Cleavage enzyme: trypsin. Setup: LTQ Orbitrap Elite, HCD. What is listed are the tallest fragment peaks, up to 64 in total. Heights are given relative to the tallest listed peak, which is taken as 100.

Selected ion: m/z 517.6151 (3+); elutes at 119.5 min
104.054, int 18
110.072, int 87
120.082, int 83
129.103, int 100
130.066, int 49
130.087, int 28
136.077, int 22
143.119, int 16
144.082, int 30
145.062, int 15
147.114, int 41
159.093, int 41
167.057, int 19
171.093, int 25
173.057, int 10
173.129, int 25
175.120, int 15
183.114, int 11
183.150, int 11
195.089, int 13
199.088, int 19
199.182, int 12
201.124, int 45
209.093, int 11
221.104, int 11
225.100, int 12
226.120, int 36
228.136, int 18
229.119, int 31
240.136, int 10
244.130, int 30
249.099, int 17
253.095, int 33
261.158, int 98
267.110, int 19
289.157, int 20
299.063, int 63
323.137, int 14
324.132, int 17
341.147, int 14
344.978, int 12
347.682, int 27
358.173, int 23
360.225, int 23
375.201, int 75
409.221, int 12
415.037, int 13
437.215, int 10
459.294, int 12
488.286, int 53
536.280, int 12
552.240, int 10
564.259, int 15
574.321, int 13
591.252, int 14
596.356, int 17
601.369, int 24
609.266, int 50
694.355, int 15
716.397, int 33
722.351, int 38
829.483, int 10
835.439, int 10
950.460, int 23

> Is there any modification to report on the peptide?
No, none to report.

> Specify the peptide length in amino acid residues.
Residue count: 14.

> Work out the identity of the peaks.
Imm-H 110.072, y1-H2O 129.103, y1-NH3 130.087, a2 145.062, y1 147.114, b2 173.057, internal HG 195.089, internal LD-CO 201.124, internal IN 228.136, internal LD 229.119, y2-NH3 244.130, internal EH-H2O 249.099, y2 261.158, internal EH 267.110, internal EHG 324.132, y3-NH3 358.173, y3 375.201, internal GIEH 437.215, y4 488.286, b5 552.240, b6-H2O 591.252, y5 601.369, b6 609.266, b13-NH3^2+ 694.355, y6 716.397, b7 722.351, y7 829.483, b8 835.439, b9 950.460

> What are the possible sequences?
DGIEHGILDLINNK
Match probability: 99%

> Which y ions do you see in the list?
y1, y2, y3, y4, y5, y6 and y7.

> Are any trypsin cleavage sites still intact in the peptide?
None.

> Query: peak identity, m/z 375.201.
Peak m/z 375.201 -> y3: the last 3 residues (NNK), charge 1+.

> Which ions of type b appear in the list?
b2, b5, b6, b7, b8 and b9.